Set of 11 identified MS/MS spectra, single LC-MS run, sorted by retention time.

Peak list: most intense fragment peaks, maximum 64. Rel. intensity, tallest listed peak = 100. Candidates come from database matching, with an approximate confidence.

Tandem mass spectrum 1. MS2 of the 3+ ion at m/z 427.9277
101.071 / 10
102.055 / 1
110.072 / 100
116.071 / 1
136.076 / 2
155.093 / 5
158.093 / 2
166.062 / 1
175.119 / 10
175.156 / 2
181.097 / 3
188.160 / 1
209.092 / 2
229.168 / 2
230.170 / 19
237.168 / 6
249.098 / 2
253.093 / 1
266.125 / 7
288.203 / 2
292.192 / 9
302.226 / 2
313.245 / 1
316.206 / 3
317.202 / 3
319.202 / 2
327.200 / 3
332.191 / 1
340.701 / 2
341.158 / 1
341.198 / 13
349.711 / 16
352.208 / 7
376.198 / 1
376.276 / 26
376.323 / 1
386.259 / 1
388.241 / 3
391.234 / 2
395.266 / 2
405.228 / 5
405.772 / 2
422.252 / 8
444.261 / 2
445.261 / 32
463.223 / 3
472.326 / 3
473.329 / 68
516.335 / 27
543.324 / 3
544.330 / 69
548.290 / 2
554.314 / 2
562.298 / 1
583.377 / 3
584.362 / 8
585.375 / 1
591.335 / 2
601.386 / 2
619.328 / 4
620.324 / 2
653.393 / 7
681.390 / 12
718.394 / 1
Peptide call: [TMT6plex]-SAGVHQPK[TMT6plex]
Confidence: 0.99
Could also be: none
Theoretical neutral mass: 1280.7607 Da
Source protein: Receptor-type tyrosine-protein phosphatase eta (PTPRJ, Q9W6V5)
Residues whose order the peaks leave open: none
Annotation: 101.071 = imm(Q), 110.072 = imm(H), 230.170 = whole tag, 237.168 = y2(2+), 266.125 = int. HQ, 317.202 = b1, 332.191 = b5-18(2+), 341.198 = b5(2+), 376.276 = y1, 388.241 = b2, 405.228 = b6(2+), 422.252 = prec-17(3+), 445.261 = b3, 473.329 = y2, 516.335 = a4, 544.330 = b4, 583.377 = y3-18, 584.362 = y3-17, 601.386 = y3, 653.393 = a5, 681.390 = b5

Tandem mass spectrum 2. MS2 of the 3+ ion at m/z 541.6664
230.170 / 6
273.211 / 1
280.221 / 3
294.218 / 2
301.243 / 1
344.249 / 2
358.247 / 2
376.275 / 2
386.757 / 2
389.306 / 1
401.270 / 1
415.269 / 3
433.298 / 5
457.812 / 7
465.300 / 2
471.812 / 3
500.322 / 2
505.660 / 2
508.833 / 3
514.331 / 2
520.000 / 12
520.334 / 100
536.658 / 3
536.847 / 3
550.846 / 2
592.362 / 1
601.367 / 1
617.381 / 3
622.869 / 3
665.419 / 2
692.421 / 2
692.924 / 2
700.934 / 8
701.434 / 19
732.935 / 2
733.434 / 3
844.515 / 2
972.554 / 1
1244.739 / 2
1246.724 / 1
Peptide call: [TMT6plex]-K[TMT6plex]QGGLGTM[Oxidation]K[TMT6plex]
Confidence: 0.90
Could also be: none
Theoretical neutral mass: 1621.9794 Da
Source protein: Peroxiredoxin-1 (PRDX1, P0CB50)
Residues whose order the peaks leave open: none
Annotation: 230.170 = whole tag, 294.218 = b1(2+), 358.247 = b2(2+), 376.275 = y1, 386.757 = b3(2+), 415.269 = b4(2+), 471.812 = b5(2+), 500.322 = b6(2+), 520.334 = prec-64(3+), 550.846 = b7(2+), 617.381 = y4-64, 844.515 = y7-64

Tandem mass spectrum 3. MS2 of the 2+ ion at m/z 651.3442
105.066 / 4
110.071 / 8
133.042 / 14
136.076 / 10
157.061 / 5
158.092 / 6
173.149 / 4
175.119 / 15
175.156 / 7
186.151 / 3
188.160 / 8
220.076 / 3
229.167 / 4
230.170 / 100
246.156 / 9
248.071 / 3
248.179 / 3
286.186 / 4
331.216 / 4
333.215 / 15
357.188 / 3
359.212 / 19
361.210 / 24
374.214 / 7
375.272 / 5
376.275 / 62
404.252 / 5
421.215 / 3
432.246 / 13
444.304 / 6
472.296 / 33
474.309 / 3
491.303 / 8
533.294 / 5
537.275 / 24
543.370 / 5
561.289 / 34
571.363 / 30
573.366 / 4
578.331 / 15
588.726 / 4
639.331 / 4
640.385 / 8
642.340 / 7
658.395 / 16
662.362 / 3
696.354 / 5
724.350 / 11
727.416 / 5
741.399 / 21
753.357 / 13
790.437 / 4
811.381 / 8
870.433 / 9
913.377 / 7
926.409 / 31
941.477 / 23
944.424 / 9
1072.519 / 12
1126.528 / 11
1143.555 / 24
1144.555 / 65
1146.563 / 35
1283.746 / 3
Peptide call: [TMT6plex]-MAEYSDK[TMT6plex]
Confidence: 0.99
Could also be: none
Theoretical neutral mass: 1300.6739 Da
Residues whose order the peaks leave open: none
Annotation: 136.076 = imm(Y), 230.170 = whole tag, 333.215 = a1, 361.210 = b1, 376.275 = y1, 404.252 = a2, 432.246 = b2, 491.303 = y2, 533.294 = a3, 561.289 = b3, 578.331 = y3, 642.340 = prec-18(2+), 696.354 = a4, 724.350 = b4, 741.399 = y4, 811.381 = b5, 870.433 = y5, 926.409 = b6, 941.477 = y6

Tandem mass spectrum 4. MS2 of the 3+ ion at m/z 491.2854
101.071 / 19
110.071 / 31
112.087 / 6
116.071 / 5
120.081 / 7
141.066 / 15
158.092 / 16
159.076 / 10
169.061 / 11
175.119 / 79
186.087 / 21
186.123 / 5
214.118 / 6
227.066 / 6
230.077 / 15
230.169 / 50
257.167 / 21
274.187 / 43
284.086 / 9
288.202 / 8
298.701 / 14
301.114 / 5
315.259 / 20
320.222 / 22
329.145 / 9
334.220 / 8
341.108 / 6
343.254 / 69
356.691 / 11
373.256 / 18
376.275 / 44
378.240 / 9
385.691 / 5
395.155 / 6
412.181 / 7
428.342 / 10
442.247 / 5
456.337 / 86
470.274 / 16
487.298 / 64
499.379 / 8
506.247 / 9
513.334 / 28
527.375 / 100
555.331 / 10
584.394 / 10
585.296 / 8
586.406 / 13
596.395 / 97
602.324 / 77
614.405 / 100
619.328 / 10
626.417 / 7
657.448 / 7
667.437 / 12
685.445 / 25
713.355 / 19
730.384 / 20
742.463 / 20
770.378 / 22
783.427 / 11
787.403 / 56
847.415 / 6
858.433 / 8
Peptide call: [TMT6plex]-LLASAGQDNVVR
Confidence: 0.99
Could also be: none
Theoretical neutral mass: 1470.8357 Da
Source protein: WD repeat-containing protein 44 (WDR44, A0A8V0YV63)
Residues whose order the peaks leave open: none
Annotation: 101.071 = imm(Q), 112.087 = imm(R-17), 141.066 = int. AS-18, 158.092 = y1-17, 159.076 = int. AS, 175.119 = y1, 186.087 = int. GQ, 186.123 = int. NV-28, 214.118 = int. NV, 230.077 = int. DN, 230.169 = whole tag, 274.187 = y2, 301.114 = int. GQD, 315.259 = a1, 329.145 = int. DNV, 343.254 = b1, 356.691 = y6-18(2+), 373.256 = y3, 385.691 = y7-17(2+), 428.342 = a2, 456.337 = b2, 470.274 = y4-17, 487.298 = y4, 499.379 = a3, 527.375 = b3, 585.296 = y5-17, 596.395 = b4-18, 602.324 = y5, 614.405 = b4, 657.448 = a5, 667.437 = b5-18, 685.445 = b5, 713.355 = y6-17, 730.384 = y6, 742.463 = b6, 770.378 = y7-17, 787.403 = y7, 858.433 = y8

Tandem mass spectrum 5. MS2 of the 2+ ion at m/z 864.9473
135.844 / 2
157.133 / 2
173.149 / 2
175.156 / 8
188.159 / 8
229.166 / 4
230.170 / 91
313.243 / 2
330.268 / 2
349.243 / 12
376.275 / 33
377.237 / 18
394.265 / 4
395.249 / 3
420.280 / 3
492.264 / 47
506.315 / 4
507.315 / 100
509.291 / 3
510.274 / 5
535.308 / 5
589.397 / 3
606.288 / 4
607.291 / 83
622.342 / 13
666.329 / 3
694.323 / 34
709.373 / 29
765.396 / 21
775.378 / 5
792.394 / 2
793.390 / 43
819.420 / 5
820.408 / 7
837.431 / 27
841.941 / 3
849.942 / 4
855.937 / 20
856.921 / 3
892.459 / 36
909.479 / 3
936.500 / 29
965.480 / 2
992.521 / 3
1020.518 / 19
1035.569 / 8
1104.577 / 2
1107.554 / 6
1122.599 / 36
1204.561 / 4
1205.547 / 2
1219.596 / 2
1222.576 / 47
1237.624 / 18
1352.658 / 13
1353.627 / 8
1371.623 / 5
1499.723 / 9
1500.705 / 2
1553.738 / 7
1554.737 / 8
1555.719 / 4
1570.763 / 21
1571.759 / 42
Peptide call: [TMT6plex]-FDDSVVQSDMK[TMT6plex]
Confidence: 0.99
Could also be: none
Theoretical neutral mass: 1727.8806 Da
Source protein: Heat shock cognate 71 kDa protein (HSPA8, O73885)
Residues whose order the peaks leave open: none
Annotation: 230.170 = whole tag, 349.243 = a1, 376.275 = y1, 377.237 = b1, 492.264 = b2, 507.315 = y2, 607.291 = b3, 622.342 = y3, 666.329 = a4, 694.323 = b4, 709.373 = y4, 765.396 = a5, 775.378 = b5-18, 793.390 = b5, 819.420 = y5-18, 820.408 = y5-17, 837.431 = y5, 855.937 = prec-18(2+), 892.459 = b6, 936.500 = y6, 992.521 = a7, 1020.518 = b7, 1035.569 = y7, 1107.554 = b8, 1122.599 = y8, 1204.561 = b9-18, 1205.547 = b9-17, 1222.576 = b9, 1237.624 = y9, 1352.658 = y10, 1353.627 = b10

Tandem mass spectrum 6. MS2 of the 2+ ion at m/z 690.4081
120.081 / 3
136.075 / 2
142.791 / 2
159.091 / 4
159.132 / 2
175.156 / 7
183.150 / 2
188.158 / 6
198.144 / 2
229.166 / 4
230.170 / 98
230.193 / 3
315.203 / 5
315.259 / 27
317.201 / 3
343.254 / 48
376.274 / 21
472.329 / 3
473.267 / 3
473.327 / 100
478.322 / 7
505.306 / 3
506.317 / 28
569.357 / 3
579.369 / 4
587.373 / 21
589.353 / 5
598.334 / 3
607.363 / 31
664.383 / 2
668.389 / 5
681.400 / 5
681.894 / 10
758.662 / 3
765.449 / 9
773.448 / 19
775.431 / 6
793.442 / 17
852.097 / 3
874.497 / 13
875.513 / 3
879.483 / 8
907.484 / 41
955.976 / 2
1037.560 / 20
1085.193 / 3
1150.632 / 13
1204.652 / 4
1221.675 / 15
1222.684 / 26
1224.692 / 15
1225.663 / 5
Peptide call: [TMT6plex]-LYTWNPK[TMT6plex]
Confidence: 0.99
Could also be: none
Theoretical neutral mass: 1378.8015 Da
Source protein: Cytoplasmic aconitate hydratase (ACO1, Q90875)
Residues whose order the peaks leave open: none
Annotation: 136.075 = imm(Y), 159.091 = imm(W), 230.170 = whole tag, 315.259 = a1, 343.254 = b1, 376.274 = y1, 473.327 = y2, 478.322 = a2, 506.317 = b2, 569.357 = y3-18, 579.369 = a3, 587.373 = y3, 589.353 = b3-18, 607.363 = b3, 681.400 = prec-18(2+), 681.894 = prec-17(2+), 765.449 = a4, 773.448 = y4, 775.431 = b4-18, 793.442 = b4, 874.497 = y5, 907.484 = b5, 1037.560 = y6

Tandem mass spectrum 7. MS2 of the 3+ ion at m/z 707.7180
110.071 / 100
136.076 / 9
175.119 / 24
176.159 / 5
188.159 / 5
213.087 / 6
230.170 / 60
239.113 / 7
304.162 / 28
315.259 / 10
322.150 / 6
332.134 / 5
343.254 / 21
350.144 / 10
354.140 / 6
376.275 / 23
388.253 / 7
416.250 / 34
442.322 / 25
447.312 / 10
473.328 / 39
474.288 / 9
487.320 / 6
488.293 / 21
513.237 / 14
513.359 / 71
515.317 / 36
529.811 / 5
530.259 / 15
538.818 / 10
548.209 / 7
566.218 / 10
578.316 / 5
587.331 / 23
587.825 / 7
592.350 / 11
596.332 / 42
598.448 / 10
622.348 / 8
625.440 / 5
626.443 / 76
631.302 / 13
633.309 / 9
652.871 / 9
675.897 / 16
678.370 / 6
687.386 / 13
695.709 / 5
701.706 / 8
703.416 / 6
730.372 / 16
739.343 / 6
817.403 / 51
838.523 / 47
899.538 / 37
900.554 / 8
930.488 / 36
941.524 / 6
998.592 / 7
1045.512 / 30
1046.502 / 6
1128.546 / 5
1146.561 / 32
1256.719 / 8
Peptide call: [TMT6plex]-LVAIPDHTDISVTPEER
Confidence: 0.99
Could also be: none
Theoretical neutral mass: 2120.1316 Da
Source protein: AMSH-like protease (STAMBPL1, A0A8V0ZLD2)
Residues whose order the peaks leave open: P5-D6, P14-E15
Annotation: 110.071 = imm(H), 175.119 = y1, 213.087 = int. PD, 230.170 = whole tag, 239.113 = int. HT, 304.162 = y2, 315.259 = a1, 343.254 = b1, 350.144 = int. PDH, 354.140 = int. DHT, 442.322 = b2, 488.293 = b7(2+), 513.359 = b3, 529.811 = b8-18(2+), 530.259 = y4, 538.818 = b8(2+), 566.218 = int. PDHTD, 587.331 = b9-18(2+), 596.332 = b9(2+), 598.448 = a4, 626.443 = b4, 631.302 = y5, 633.309 = y11-18(2+), 652.871 = b10(2+), 687.386 = b11-18(2+), 701.706 = prec-18(3+), 730.372 = y6, 739.343 = y13-18(2+), 817.403 = y7, 838.523 = b6, 930.488 = y8, 1045.512 = y9, 1128.546 = y10-18, 1146.561 = y10

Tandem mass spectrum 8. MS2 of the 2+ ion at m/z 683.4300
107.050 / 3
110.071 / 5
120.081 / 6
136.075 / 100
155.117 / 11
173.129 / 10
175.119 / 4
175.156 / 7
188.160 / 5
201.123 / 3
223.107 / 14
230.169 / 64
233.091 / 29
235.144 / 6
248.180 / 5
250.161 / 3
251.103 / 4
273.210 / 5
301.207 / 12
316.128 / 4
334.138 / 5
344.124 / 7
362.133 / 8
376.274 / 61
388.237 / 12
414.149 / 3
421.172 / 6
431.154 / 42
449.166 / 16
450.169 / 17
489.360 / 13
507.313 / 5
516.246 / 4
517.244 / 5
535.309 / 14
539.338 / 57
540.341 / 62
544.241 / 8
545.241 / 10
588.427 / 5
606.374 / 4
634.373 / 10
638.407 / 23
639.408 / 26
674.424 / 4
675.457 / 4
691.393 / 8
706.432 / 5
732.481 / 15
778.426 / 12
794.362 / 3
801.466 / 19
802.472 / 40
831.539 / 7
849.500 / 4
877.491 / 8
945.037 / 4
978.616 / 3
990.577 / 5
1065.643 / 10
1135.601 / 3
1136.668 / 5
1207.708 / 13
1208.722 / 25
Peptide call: [TMT6plex]-ASFVGSVLK[TMT6plex]
Confidence: 0.99
Could also be: none
Theoretical neutral mass: 1364.8433 Da
Source protein: Sperm associated antigen 5 (SPAG5, A0A8V1AGN1)
Residues whose order the peaks leave open: none
Annotation: 120.081 = imm(F), 230.169 = whole tag, 273.210 = a1, 301.207 = b1, 376.274 = y1, 388.237 = b2, 489.360 = y2, 507.313 = a3, 535.309 = b3, 588.427 = y3, 606.374 = a4, 634.373 = b4, 674.424 = prec-18(2+), 675.457 = y4, 691.393 = b5, 732.481 = y5, 778.426 = b6, 831.539 = y6, 849.500 = a7, 877.491 = b7, 978.616 = y7, 990.577 = b8, 1065.643 = y8

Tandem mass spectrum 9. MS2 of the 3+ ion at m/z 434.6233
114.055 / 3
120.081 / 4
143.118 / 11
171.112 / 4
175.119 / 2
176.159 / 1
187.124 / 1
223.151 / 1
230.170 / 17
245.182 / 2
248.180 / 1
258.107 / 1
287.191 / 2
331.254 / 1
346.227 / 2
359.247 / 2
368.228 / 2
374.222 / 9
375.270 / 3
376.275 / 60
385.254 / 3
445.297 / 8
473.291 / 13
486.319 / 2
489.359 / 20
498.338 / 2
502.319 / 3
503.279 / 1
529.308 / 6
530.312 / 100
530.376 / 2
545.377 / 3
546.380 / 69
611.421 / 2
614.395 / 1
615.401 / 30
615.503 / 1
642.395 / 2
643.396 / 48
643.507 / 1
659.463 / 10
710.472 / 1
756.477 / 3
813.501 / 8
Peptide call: [TMT6plex]-GSVGILGLK[TMT6plex]
Confidence: 0.99
Could also be: none
Theoretical neutral mass: 1300.8484 Da
Source protein: Integrin-linked kinase-associated serine/threonine phosphatase 2C (ILKAP, E1BYA9)
Residues whose order the peaks leave open: none
Annotation: 143.118 = int. GI-28, 171.112 = int. GI, 230.170 = whole tag, 245.182 = y2(2+), 287.191 = b1, 346.227 = a2, 359.247 = y1-17, 374.222 = b2, 376.275 = y1, 445.297 = a3, 473.291 = b3, 489.359 = y2, 502.319 = a4, 530.312 = b4, 546.380 = y3, 615.401 = a5, 643.396 = b5, 659.463 = y4, 756.477 = b6, 813.501 = b7

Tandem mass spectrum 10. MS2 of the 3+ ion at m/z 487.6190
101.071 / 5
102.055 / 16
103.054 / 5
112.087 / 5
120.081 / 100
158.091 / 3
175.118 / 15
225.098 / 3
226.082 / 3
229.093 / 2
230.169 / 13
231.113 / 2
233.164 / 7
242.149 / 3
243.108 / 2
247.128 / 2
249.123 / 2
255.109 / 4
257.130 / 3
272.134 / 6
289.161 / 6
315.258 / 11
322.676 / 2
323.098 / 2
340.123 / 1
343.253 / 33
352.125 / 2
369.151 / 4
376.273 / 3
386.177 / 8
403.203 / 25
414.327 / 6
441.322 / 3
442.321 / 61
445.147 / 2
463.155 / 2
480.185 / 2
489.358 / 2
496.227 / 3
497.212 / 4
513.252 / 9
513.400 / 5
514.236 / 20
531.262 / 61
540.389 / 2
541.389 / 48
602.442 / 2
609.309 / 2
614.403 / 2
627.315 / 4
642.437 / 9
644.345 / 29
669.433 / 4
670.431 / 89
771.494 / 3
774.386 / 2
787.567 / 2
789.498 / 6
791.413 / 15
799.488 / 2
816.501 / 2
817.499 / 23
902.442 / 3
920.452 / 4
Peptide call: [TMT6plex]-IVVEFLQNNR
Confidence: 0.99
Could also be: none
Theoretical neutral mass: 1459.8350 Da
Source protein: DNA (cytosine-5)-methyltransferase 1 (DNMT1, Q92072)
Residues whose order the peaks leave open: none
Annotation: 101.071 = imm(Q), 102.055 = imm(E), 112.087 = imm(R-17), 120.081 = imm(F), 158.091 = y1-17, 175.118 = y1, 229.093 = int. NN, 230.169 = whole tag, 242.149 = int. LQ, 243.108 = int. QN, 272.134 = y2-17, 289.161 = y2, 315.258 = a1, 322.676 = y5(2+), 343.253 = b1, 386.177 = y3-17, 403.203 = y3, 414.327 = a2, 442.321 = b2, 513.252 = y4-18, 513.400 = a3, 514.236 = y4-17, 531.262 = y4, 541.389 = b3, 627.315 = y5-17, 642.437 = a4, 644.345 = y5, 670.431 = b4, 774.386 = y6-17, 791.413 = y6, 799.488 = b5-18, 817.499 = b5, 902.442 = y7-18, 920.452 = y7

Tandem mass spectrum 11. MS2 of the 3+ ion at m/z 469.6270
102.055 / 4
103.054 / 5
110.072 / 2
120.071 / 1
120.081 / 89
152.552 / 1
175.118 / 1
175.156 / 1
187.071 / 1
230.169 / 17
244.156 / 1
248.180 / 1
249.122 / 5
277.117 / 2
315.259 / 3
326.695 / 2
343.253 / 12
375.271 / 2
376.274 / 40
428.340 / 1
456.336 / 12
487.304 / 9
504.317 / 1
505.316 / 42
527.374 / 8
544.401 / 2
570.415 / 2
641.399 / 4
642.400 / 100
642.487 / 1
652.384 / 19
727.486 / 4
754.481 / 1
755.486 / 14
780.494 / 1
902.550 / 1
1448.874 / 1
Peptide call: [TMT6plex]-LLADIFEK[TMT6plex]
Confidence: 0.99
Could also be: none
Theoretical neutral mass: 1405.8586 Da
Source protein: Leucine rich pentatricopeptide repeat containing (LRPPRC, A0A8V0ZKH6)
Residues whose order the peaks leave open: none
Annotation: 102.055 = imm(E), 120.081 = imm(F), 187.071 = int. AD, 230.169 = whole tag, 244.156 = y2-18(2+), 249.122 = int. FE-28, 277.117 = int. FE, 315.259 = a1, 326.695 = y3(2+), 343.253 = b1, 376.274 = y1, 428.340 = a2, 456.336 = b2, 487.304 = y2-18, 505.316 = y2, 527.374 = b3, 642.400 = b4, 652.384 = y3, 727.486 = a5, 755.486 = b5, 902.550 = b6

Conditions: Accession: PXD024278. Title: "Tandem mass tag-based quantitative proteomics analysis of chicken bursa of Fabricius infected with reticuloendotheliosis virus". The sample analysed here came from Gallus gallus. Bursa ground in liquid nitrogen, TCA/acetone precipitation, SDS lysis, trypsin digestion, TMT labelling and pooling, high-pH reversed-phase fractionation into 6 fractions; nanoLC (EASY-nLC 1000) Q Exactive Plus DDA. Conditions of this sample: strain: specific-pathogen-free chicken; material: bursa of Fabricius; fraction: 5. Protease for the digest: trypsin. The measurements used Q Exactive Plus as the mass spectrometer and HCD for fragmentation.